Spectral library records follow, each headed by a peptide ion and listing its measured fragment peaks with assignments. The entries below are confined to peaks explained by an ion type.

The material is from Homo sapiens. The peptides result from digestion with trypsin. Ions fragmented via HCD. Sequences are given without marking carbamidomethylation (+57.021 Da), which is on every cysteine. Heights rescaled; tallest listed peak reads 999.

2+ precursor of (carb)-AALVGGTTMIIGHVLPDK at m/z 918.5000
129.102	163	y1-H2O
130.086	73	y1-NH3
143.117	75	internal-IG-CO
147.112	185	y1
157.133	269	internal-AL-CO
171.112	81	internal-IG
183.148	37	internal-LP-CO
185.128	145	internal-AL
185.164	150	internal-LV-CO
186.086	584	b2
199.180	37	internal-II-CO
211.144	41	internal-LP
213.086	55	internal-PD
213.159	39	internal-LV
227.175	46	internal-II
271.175	333	a3
299.170	999	b3
341.219	39	internal-ALVG
359.191	410	y3
398.237	157	b4
472.275	81	y4
696.361	52	b8-H2O
765.421	161	y7
878.500	188	y8
909.487	54	prec-H2O 2+
991.582	68	y9
1223.670	64	y11
1324.711	90	y12
1381.743	167	y13
1420.768	70	y14-H2O
1438.767	717	y14
Match confidence: 99%

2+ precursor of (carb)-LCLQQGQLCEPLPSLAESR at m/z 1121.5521
133.043	80	immonium C(cam)
175.120	160	y1
246.128	218	internal-CL-CO
262.151	504	y2
274.122	309	internal-CL
314.147	144	internal-QQG
317.128	482	b2
391.195	142	y3
402.179	322	internal-CLQ
427.231	143	internal-LQQG
430.213	271	b3
462.231	390	y4
530.243	82	internal-CLQQ
575.319	200	y5
686.334	117	b5
741.391	137	y7-H2O
742.379	112	y7-NH3
759.401	999	y7
969.538	873	y9
984.503	155	b8
1098.579	365	y10
1258.612	493	y11
1371.693	443	y12
1499.776	96	y13
1556.778	618	y14
Match confidence: 99%

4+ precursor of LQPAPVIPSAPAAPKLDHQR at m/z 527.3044
141.102	133	internal-PA-CO
157.097	92	internal-PS-CO
167.082	174	internal-PS-H2O
169.098	227	internal-PA
169.133	175	internal-PV-CO
175.119	87	y1
185.092	115	internal-PS
197.128	334	internal-PV
225.123	81	b2-NH3
238.119	163	internal-PSA-H2O
240.134	138	internal-APA
242.150	258	b2
256.129	95	internal-PSA
266.150	101	y6 3+
310.211	147	internal-PVI
365.218	482	internal-PAPV
410.239	119	b4
440.235	176	y3
447.249	148	y7 2+
463.253	292	y13 3+
478.302	148	internal-PAPVI
482.771	87	y8 2+
495.255	120	internal-PSAPAA
507.291	52	b5
566.815	559	y10 2+
602.335	185	y11 2+
606.362	433	b6
645.850	259	y12 2+
685.368	136	y13-H2O 2+
694.376	999	y13 2+
750.915	95	y14 2+
791.453	160	y15-H2O 2+
893.497	411	y7
1035.564	84	y9
1132.618	140	y10
Match confidence: 99%